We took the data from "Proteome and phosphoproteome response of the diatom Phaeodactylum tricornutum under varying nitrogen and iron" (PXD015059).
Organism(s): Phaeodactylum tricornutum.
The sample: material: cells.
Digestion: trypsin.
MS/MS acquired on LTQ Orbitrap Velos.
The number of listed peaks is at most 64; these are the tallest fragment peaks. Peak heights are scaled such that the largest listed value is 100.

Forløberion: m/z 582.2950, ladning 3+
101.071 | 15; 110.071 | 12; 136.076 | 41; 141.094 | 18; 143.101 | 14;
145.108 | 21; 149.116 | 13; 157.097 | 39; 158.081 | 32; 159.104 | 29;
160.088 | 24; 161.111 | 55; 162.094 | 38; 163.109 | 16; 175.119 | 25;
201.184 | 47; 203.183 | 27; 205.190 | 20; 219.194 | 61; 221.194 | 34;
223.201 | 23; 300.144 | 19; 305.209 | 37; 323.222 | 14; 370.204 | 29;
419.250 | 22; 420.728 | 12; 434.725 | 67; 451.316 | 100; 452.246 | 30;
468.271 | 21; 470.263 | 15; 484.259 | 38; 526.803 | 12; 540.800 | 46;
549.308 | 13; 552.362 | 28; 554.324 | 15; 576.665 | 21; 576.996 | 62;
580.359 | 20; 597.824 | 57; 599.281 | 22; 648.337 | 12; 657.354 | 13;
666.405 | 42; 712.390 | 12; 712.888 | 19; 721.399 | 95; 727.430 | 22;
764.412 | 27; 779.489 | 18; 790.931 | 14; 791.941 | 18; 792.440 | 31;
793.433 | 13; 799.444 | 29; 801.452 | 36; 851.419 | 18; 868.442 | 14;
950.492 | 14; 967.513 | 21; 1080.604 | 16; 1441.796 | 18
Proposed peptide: [+304.2054]-M[+15.9949]M[+15.9949]YQQFEK[+304.2054] 0.90
Share of listed intensity explained: 16%; Backbone bonds with an ion: 5 of 7; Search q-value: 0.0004; Species: Phaeodactylum tricornutum; Measured neutral mass: 1743.863 Da
Peak labels: imm. Q 101.071, imm. Y 136.076, intact tag 305.209, y1 451.316, b1 452.246, y2 580.359, b2 599.281, y3 727.430